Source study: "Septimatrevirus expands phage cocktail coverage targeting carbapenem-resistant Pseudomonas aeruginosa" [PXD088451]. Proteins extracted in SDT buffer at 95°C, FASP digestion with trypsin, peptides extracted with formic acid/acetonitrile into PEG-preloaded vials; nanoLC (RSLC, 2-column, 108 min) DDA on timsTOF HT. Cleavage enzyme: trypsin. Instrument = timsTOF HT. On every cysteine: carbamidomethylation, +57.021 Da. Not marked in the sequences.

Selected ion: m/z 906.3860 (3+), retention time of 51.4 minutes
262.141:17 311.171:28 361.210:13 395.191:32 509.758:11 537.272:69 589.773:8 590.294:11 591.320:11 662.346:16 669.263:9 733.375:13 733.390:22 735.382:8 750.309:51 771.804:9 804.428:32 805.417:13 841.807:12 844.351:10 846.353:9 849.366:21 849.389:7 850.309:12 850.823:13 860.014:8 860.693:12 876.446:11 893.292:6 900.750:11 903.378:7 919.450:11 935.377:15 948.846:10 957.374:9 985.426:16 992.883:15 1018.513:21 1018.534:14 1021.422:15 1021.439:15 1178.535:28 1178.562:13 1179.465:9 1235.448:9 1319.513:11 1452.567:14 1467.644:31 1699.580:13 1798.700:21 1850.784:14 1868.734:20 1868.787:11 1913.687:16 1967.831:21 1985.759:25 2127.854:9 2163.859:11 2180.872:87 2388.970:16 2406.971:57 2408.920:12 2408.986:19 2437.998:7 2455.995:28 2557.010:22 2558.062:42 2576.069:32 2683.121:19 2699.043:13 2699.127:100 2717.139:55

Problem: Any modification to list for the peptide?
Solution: The answer is no.

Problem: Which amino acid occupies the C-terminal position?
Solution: The residue is lysine (K).

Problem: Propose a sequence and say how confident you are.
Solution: AAPAPEPVADVCSDSDNDGVCDNVDK
ID confidence: 0.99

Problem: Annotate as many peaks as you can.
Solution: 262.141 [y2], 311.171 [b4], 361.210 [y3], 395.191 [PAPE internal], 537.272 [b6], 669.263 [y12++], 733.390 [b8], 750.309 [y6], 804.428 [b9], 841.807 [y15-NH3++], 849.366 [y7], 850.309 [y15++], 919.450 [b10], 948.846 [y17-NH3++], 957.374 [y17++], 992.883 [y18++], 1018.513 [b11], 1021.422 [y9], 1178.562 [b12], 1319.513 [y12-H2O], 1452.567 [y13], 1467.644 [b15], 1798.700 [y16], 1850.784 [b19-H2O], 1868.787 [b19], 1913.687 [y17], 1967.831 [b20], 2127.854 [b21], 2163.859 [y20-NH3], 2180.872 [y20], 2388.970 [y22-H2O], 2406.971 [y22], 2437.998 [b24-H2O], 2455.995 [b24], 2557.010 [y24-H2O], 2558.062 [y24-NH3], 2717.139 [precursor]

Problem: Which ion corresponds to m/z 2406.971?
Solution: Assignment for m/z 2406.971: y22, i.e. the last 22 residues (PEPVADVCSDSDNDGVCDNVDK), charge 1+.

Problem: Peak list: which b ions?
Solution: b4, b6, b8, b9, b10, b11, b12, b15, b19, b20, b21 and b24.